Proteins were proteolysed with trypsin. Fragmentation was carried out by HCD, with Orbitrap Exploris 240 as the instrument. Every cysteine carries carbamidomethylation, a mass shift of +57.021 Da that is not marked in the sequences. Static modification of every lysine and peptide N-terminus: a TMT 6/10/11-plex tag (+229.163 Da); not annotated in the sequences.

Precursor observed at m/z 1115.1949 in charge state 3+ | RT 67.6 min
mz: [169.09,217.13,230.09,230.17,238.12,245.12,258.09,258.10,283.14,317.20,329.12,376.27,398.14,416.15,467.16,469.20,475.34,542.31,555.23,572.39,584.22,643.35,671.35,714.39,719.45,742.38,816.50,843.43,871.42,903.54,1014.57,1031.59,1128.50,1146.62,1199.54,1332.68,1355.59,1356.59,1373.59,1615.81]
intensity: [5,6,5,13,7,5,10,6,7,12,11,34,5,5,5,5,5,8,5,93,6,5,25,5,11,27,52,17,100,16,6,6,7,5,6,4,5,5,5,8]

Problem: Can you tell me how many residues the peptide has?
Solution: 27 residues in total.

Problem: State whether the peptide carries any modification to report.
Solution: None.

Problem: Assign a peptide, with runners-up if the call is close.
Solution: SPQEAEPCASSVQEPANGEDQSPFPVK
Chance of being right: 99%
Not ruled out: -

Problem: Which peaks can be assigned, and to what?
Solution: {"871.42": "b6", "572.39": "y3", "816.50": "y5", "376.27": "y1", "742.38": "b5", "671.35": "b4", "843.43": "a6", "903.54": "y6", "230.17": "whole tag", "317.20": "b1", "329.12": "int PCA", "719.45": "y4", "258.09": "int PC", "542.31": "b3", "283.14": "int PAN", "1128.50": "b8", "584.22": "int PANGED", "1199.54": "b9", "1031.59": "y7", "1014.57": "y7-NH3", "258.10": "int QE", "217.13": "int PF-CO", "169.09": "int PA", "555.23": "int PQEAE", "714.39": "a5", "416.15": "int PCAS", "469.20": "int PANGE", "1373.59": "b11", "1356.59": "b11-H2O 13C", "643.35": "a4", "1146.62": "y8", "1355.59": "b11-H2O", "245.12": "int PF", "230.09": "int PC-CO", "475.34": "y2", "1332.68": "y10"}